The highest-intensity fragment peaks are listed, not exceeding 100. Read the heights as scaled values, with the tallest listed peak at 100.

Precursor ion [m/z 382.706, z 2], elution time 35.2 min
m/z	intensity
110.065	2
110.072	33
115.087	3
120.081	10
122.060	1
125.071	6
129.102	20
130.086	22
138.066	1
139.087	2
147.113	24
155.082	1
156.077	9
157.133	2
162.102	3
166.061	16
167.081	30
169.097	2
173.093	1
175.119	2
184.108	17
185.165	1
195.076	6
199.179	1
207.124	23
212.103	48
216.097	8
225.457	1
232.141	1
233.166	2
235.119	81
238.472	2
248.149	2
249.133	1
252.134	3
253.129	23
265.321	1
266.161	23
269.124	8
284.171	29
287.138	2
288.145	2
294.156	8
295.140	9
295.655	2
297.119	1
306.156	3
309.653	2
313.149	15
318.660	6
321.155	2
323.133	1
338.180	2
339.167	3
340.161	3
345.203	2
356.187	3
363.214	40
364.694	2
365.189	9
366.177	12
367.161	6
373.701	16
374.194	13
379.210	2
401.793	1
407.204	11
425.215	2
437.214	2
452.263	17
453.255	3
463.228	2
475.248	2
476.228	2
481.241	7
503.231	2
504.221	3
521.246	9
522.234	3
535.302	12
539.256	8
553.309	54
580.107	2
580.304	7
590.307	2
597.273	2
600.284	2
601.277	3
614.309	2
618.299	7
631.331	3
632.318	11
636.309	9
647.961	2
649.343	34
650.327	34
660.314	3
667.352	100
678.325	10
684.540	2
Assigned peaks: 147.113: y1 +K | 284.171: y2 +H | 452.263: y4 +AP | 553.309: y5 +T | 667.352: y6 +N | 212.103: b2 +PN | 313.149: b3 +T | 481.241: b5 +AP | 618.299: b6 +H | 309.653: b6 2+ | 129.102: y1-H2O | 130.086: y1-NH3 | 266.161: y2-H2O | 363.214: y3-H2O | 535.302: y5-H2O | 649.343: y6-H2O | 650.327: y6-NH3 | 195.076: b2-NH3 | 295.140: b3-H2O | 366.177: b4-H2O | 367.161: b4-NH3 | 463.228: b5-H2O | 600.284: b6-H2O | 601.277: b6-NH3 | 184.108: a2 | 590.307: a6 | 373.701: parent-H2O 2+ | 374.194: parent-NH3 2+ | 155.082: internal TA-H2O | 169.097: internal AP | 173.093: internal TA | 207.124: internal PH-CO | 216.097: internal NT | 235.119: internal PH | 306.156: internal APH | 407.204: internal TAPH | 110.072: imm(H)
Best hit: PNTAPHK
Confidence: 95%
Molecular formula: C33H53N11O10
Backbone bonds with an ion: 5 of 6
Residues the ladder does not order: A4-P5

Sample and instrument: The sample comes from Homo sapiens. The data were collected using HCD fragmentation.